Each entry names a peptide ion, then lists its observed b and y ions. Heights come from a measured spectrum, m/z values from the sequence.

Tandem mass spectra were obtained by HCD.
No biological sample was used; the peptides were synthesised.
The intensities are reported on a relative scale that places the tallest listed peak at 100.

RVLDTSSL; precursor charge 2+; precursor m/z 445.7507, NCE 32
[
* [759.40, 48] = b7
* [672.37, 52] = b6
* [585.34, 40] = b5
* [484.29, 100] = b4
* [369.26, 22] = b3
* [306.17, 1] = y3
* [256.18, 7] = b2
* [219.13, 66] = y2
* [132.10, 80] = y1
]

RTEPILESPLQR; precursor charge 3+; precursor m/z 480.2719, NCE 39
[
* [842.47, 25] = y7
* [839.46, 11] = b7
* [729.39, 52] = y6
* [710.42, 28] = b6
* [600.35, 68] = y5
* [597.34, 100] = b5
* [513.31, 63] = y4
* [484.25, 50] = b4
* [416.26, 27] = y3
* [387.20, 74] = b3
* [303.18, 15] = y2
* [300.68, 3] = y5++
* [258.16, 9] = b2
* [257.16, 20] = y4++
* [175.12, 28] = y1
]

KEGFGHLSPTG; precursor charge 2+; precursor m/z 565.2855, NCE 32
[
* [1001.47, 7] = y10
* [872.43, 11] = y9
* [856.43, 53] = b8
* [769.40, 22] = b7
* [668.34, 5] = y7
* [656.32, 26] = b6
* [527.77, 18] = b10++
* [519.26, 6] = b5
* [477.25, 9] = b9++
* [428.72, 16] = b8++
* [385.20, 5] = b7++
* [361.17, 21] = y4
* [328.66, 4] = b6++
* [274.14, 100] = y3
* [258.14, 4] = b2
* [177.09, 15] = y2
]

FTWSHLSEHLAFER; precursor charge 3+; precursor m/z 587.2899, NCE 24
[
* [1125.51, 2] = b9
* [1101.57, 3] = y9
* [988.48, 10] = y8
* [901.45, 2] = y7
* [806.90, 23] = y13++
* [793.38, 3] = b13++
* [772.41, 3] = y6
* [756.37, 100] = y12++
* [663.33, 55] = y11++
* [659.29, 2] = b5
* [655.32, 8] = b11++
* [635.35, 23] = y5
* [619.82, 38] = y10++
* [563.26, 27] = b9++
* [551.29, 13] = y9++
* [522.27, 33] = y4
* [494.75, 10] = y8++
* [451.23, 10] = y3
* [435.20, 1] = b3
* [386.71, 11] = y6++
* [318.18, 1] = y5++
* [304.16, 2] = y2
* [249.12, 24] = b2
* [175.12, 5] = y1
]

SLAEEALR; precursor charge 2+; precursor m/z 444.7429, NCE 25
[
* [688.36, 100] = y6
* [617.33, 25] = y5
* [488.28, 16] = y4
* [401.23, 2] = y7++
* [359.24, 6] = y3
* [344.68, 3] = y6++
* [288.20, 2] = y2
* [272.16, 6] = b3
* [201.12, 35] = b2
* [175.12, 2] = y1
]

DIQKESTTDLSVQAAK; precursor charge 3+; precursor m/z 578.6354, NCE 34
[
* [1249.63, 5] = y12
* [1120.58, 5] = y11
* [1033.55, 2] = y10
* [1018.47, 25] = b9
* [932.50, 9] = y9
* [903.44, 2] = b8
* [831.46, 30] = y8
* [802.39, 7] = b7
* [716.43, 32] = y7
* [701.35, 14] = b6
* [689.36, 9] = y13++
* [614.31, 14] = b5
* [603.35, 100] = y6
* [516.31, 30] = y5
* [509.74, 2] = b9++
* [417.25, 27] = y4
* [357.18, 9] = b3
* [289.19, 23] = y3
* [229.12, 23] = b2
* [218.15, 14] = y2
* [147.11, 43] = y1
]

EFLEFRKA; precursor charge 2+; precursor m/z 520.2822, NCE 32
[
* [910.51, 5] = y7
* [763.45, 98] = y6
* [650.36, 100] = y5
* [521.32, 71] = y4
* [475.76, 14] = b7++
* [455.76, 15] = y7++
* [390.20, 3] = b3
* [382.23, 29] = y6++
* [374.25, 12] = y3
* [325.68, 4] = y5++
* [277.12, 34] = b2
* [261.16, 5] = y4++
* [218.15, 4] = y2
]

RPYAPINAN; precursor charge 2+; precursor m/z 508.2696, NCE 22
[
* [883.48, 78] = b8
* [812.44, 96] = b7
* [762.38, 3] = y7
* [698.40, 76] = b6
* [599.31, 3] = y6
* [585.31, 4] = b5
* [528.28, 20] = y5
* [488.26, 62] = b4
* [442.24, 100] = b8++
* [417.22, 7] = b3
* [406.72, 77] = b7++
* [349.70, 6] = b6++
* [318.14, 19] = y3
* [293.16, 17] = b5++
* [254.16, 7] = b2
* [204.10, 40] = y2
* [133.06, 60] = y1
]